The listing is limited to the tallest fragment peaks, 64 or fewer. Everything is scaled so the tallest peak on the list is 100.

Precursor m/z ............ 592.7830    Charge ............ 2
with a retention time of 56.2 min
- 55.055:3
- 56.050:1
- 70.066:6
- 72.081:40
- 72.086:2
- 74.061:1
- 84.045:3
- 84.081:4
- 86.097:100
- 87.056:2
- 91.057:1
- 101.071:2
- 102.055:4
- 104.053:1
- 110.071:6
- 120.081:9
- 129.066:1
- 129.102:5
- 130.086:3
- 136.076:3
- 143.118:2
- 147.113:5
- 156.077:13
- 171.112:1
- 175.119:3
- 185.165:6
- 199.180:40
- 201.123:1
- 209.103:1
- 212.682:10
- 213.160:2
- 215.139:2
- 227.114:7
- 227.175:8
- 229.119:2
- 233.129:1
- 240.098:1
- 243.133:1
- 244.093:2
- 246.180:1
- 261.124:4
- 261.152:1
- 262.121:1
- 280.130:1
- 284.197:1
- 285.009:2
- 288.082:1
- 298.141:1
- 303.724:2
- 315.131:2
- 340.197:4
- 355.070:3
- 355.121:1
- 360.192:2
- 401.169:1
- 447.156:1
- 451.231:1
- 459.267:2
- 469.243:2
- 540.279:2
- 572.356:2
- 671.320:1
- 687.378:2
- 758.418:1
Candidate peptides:
  LLGDDMAELAH: 95%
Modifications: none
Calculated mass: 1183.5543 Da
Explained intensity: 59%
Bonds covered: 8 of 10
Protein's organism: Fructobacillus tropaeoli
Observed mass: 1183.551 Da
Order not shown by the fragments: none
Identified fragments: 84.045 -> E-H2O immonium; 86.097 -> L/I immonium; 102.055 -> E immonium; 104.053 -> M immonium; 110.071 -> H immonium; 143.118 -> int. LG-CO; 156.077 -> y1; 171.112 -> int. LG; 199.180 -> a2; 209.103 -> y2-H2O; 215.139 -> int. EL-CO; 227.114 -> y2; 227.175 -> b2; 243.133 -> int. EL; 284.197 -> b3; 288.082 -> int. GDD; 340.197 -> y3; 401.169 -> int. LGDD; 447.156 -> int. DMAE; 451.231 -> y4-H2O; 469.243 -> y4; 540.279 -> y5; 671.320 -> y6

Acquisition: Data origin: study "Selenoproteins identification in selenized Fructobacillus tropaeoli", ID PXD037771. The sample originates from Fructobacillus tropaeoli. Conditions of this sample: strain: CRL 2034; material: cell-free extract; medium: MRSf; time: 24 h growth; extract: size-exclusion chromatography selenium peak fraction, trypsin digest. The sample was digested using trypsin. The measurements used Q Exactive HF as the mass spectrometer and HCD for fragmentation.